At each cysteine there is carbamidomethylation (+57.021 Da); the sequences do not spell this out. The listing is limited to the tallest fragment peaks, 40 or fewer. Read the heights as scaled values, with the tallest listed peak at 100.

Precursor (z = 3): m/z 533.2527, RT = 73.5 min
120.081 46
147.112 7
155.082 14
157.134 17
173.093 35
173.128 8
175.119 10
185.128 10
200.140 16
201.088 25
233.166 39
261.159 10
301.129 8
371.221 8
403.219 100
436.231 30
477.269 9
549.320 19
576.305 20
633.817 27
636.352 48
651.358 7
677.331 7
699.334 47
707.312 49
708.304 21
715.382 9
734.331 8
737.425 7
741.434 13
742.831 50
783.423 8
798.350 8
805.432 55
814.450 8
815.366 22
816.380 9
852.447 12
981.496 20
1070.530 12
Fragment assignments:
m/z 147.112: y1+
m/z 477.269: y4+
m/z 737.425: y6+
m/z 852.447: y7+
m/z 981.496: y8+
m/z 576.305: y10++
m/z 633.817: y11++
m/z 699.334: y12++
m/z 201.088: b2+
m/z 173.093: a2+
m/z 120.081: Imm-F
Top hit: AEMDGLEDFLSKDK, probability 99%
Formula: C68H108N16O26S; Theoretical neutral mass: 1596.7341 Da; Bonds covered: 8 of 13; Measured neutral mass: 1596.736 Da; Residues whose order the peaks leave open: A1-E2, G5-L6, F9-L10, S11-D13

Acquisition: Protease used: trypsin. Precursors were fragmented using HCD; instrument: Orbitrap Fusion Lumos.